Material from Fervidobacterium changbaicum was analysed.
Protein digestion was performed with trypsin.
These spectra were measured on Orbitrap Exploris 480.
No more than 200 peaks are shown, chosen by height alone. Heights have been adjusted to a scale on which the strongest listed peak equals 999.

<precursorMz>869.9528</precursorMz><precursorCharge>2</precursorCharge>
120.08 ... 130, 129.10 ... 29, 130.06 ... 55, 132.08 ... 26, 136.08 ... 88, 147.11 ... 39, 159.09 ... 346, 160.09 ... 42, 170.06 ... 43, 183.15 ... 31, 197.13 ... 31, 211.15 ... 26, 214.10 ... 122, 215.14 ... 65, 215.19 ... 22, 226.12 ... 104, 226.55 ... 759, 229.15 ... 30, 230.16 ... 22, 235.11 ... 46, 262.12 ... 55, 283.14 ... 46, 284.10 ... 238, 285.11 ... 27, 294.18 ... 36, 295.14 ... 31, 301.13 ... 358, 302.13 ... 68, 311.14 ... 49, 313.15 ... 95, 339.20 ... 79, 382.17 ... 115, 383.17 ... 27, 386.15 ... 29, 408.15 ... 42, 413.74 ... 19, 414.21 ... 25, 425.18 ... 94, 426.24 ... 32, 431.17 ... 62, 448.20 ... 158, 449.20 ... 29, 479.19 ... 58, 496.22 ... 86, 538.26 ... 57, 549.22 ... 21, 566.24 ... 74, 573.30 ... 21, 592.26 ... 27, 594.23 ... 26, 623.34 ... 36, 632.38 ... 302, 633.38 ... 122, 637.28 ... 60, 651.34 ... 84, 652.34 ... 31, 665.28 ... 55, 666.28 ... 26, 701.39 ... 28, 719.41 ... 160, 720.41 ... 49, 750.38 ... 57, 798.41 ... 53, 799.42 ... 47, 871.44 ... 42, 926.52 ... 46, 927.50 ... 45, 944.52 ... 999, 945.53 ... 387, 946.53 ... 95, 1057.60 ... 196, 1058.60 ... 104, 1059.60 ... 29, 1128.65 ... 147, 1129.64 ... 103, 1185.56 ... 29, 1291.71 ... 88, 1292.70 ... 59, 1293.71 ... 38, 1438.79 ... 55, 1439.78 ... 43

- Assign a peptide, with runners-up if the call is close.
  WNFYALPQSPQLFK (very high, 99%)

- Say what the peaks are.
  120.08,imm(F)
129.10,y1-H2O+
136.08,imm(Y)
147.11,y1+
159.09,imm(W)
160.09,imm(W) isotope
183.15,int. LP-CO
211.15,int. LP
226.12,int. PQ
235.11,int. YA
262.12,int. NF
283.14,int. FY-CO
284.10,b2-NH3+
285.11,b2-NH3+ isotope
294.18,y2+
295.14,int. PQS-H2O
301.13,b2+
302.13,b2+ isotope
311.14,int. FY
313.15,int. PQS
339.20,int. LPQ
382.17,int. FYA
383.17,int. FYA isotope
425.18,int. NFY
431.17,b3-NH3+
448.20,b3+
449.20,b3+ isotope
496.22,int. NFYA
594.23,b4-NH3+
632.38,y5+
633.38,y5+ isotope
651.34,int. PQSPQL
665.28,b5-NH3+
666.28,b5-NH3+ isotope
701.39,y6-H2O+
719.41,y6+
720.41,y6+ isotope
926.52,y8-H2O+
927.50,y8-NH3+
944.52,y8+
945.53,y8+ isotope
946.53,y8+ 2nd isotope
1057.60,y9+
1058.60,y9+ isotope
1059.60,y9+ 2nd isotope
1128.65,y10+
1291.71,y11+
1292.70,y11+ isotope
1293.71,y11+ 2nd isotope
1438.79,y12+
1439.78,y12+ isotope

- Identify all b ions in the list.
  b2 and b3.